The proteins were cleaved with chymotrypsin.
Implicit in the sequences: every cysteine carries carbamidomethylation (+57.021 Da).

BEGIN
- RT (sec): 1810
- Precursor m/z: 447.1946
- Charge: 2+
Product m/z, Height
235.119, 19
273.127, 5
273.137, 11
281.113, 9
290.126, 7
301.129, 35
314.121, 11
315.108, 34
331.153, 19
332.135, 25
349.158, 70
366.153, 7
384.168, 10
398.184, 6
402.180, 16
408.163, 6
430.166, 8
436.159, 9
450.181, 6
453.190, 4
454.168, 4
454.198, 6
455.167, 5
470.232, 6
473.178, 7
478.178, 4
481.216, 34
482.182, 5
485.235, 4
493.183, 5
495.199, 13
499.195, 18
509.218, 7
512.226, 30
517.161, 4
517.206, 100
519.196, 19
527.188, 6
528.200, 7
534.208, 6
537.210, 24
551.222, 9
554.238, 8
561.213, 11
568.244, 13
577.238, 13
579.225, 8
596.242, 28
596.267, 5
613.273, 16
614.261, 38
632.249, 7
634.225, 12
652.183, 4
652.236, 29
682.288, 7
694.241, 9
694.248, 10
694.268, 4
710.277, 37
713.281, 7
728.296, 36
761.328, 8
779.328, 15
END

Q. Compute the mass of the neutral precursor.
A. 892.375 Da, i.e. (m/z − 1.00728) × 2.

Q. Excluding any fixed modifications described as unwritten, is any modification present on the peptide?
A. No, none.

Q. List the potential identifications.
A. NPHYTDF, 99%

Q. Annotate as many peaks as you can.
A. 281.113 [y2]; 682.288 [y5]; 779.328 [y6]; 349.158 [b3]; 512.226 [b4]; 613.273 [b5]; 728.296 [b6]; 761.328 [y6-H2O]; 331.153 [b3-H2O]; 332.135 [b3-NH3]; 495.199 [b4-NH3]; 596.242 [b5-NH3]; 710.277 [b6-H2O]; 384.168 [HYT-H2O internal]; 398.184 [PHY internal]; 402.180 [HYT internal]; 517.206 [HYTD internal]; 614.261 [PHYTD internal]